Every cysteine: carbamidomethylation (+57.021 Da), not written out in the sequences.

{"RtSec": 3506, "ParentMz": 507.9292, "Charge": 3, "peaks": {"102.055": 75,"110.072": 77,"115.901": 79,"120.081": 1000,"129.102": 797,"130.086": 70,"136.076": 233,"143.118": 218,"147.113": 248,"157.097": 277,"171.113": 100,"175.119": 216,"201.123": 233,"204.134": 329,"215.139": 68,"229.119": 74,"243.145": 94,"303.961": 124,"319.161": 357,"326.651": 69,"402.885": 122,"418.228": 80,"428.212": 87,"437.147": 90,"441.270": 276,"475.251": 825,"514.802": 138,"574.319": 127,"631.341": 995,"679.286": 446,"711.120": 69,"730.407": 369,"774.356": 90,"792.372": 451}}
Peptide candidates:
- NKCEFLVGVGVDGK, almost certain
PTMs: only the fixed ones
Monoisotopic mass: 1520.7657 Da
Precursor mass error: +0.0 ppm
Share of listed intensity explained: 75%
Bonds covered: 10 of 13
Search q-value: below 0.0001
Protein's organism: Mus musculus
Neutral mass: 1520.766 Da
Fragment matches:
mz,ion
147.113,y1
204.134,y2
319.161,y3
418.228,y4
475.251,y5
574.319,y6
631.341,y7
730.407,y8
243.145,b2
679.286,b5
792.372,b6
129.102,y1-18
130.086,y1-17
774.356,b6-18
157.097,int. VG
437.147,int. CEF
102.055,Imm-E
120.081,Imm-F

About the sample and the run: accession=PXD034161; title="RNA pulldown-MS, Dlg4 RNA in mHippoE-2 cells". This one is from Mus musculus. The study seeks RNA-binding proteins that prefer m6A-modified RNA, using a biotinylated RNA bait from a known m6A site in the Dlg4 (PSD-95) mRNA 3'-UTR. Lysates of a mouse hippocampal cell line were pulled down with m6A-RNA, unmodified A-RNA or no RNA, and the eluates were compared by proteomics. Sample conditions: strain: mHippoE-2; material: hippocampal cell line lysate; extract: RNA pulldown, streptavidin-agarose, biotin elution. Enzymatic digestion was performed using trypsin. Source instrument: Q Exactive HF.